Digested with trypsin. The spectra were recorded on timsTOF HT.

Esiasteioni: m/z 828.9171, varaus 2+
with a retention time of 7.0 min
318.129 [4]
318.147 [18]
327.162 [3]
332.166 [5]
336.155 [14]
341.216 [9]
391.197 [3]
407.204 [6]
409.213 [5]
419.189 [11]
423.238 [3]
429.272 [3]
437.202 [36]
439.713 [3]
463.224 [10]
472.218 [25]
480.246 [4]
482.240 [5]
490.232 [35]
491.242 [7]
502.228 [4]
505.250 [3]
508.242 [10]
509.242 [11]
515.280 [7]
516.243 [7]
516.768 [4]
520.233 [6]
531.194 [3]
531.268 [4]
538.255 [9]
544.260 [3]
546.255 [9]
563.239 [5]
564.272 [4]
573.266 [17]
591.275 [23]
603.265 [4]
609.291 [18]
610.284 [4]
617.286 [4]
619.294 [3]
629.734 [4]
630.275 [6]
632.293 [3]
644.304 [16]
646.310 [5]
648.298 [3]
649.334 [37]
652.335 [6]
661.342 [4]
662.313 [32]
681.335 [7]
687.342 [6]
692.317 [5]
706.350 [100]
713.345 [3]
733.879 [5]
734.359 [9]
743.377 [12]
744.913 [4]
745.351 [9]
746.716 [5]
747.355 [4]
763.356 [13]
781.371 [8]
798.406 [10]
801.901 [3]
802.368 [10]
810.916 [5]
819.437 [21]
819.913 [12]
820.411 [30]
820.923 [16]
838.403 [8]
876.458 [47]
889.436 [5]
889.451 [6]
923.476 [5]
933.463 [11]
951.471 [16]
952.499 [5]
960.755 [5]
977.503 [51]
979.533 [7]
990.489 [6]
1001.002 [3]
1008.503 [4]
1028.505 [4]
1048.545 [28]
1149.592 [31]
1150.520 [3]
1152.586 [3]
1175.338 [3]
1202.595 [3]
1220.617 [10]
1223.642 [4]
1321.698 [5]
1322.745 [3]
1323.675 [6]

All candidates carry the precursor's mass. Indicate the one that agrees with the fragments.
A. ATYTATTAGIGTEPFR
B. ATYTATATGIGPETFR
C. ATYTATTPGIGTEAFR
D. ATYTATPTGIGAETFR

B, sequence ATYTATATGIGPETFR.

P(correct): 99%
Peak identities: 706.35 y6 | 977.50 y9 | 876.46 y8 | 649.33 y5 | 437.20 b4 | 490.23 b5-18 | 662.31 b7-18 | 1149.59 y11 | 820.41 precursor-17^2 | 1048.55 y10 | 591.28 b6-18 | 819.44 y7 | 318.15 b3-18 | 609.29 b6 | 951.47 b10 | 336.16 b3 | 763.36 b8-18 | 819.91 precursor-18^2 | 933.46 b10-18 | 419.19 b4-18 | 1220.62 y12 | 508.24 b5 | 734.36 y14-17^2 | 781.37 b8 | 838.40 b9 | 652.34 y13-18^2 | 990.49 b11-18 | 1321.70 y13 | 733.88 y14-18^2 | 480.25 y9-18^2 | 1008.50 b11 | 661.34 y13^2 | 632.29 y5-17 | 423.24 y3 | 1202.60 y12-18